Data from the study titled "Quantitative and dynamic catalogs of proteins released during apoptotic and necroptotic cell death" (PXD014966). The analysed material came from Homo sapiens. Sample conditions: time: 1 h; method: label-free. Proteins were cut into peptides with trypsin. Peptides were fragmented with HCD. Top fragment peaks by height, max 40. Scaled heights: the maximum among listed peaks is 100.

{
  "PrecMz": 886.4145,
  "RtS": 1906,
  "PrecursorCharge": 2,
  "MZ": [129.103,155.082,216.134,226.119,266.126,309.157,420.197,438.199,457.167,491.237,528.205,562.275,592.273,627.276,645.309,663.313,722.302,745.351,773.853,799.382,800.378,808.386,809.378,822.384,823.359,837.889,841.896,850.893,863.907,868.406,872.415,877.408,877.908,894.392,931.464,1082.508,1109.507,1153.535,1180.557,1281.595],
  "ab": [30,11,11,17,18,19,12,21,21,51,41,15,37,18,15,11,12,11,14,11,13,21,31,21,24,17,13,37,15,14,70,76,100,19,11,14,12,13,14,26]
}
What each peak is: nothing assigned
Proposed sequence: unassigned
Measured neutral mass: 1770.814 Da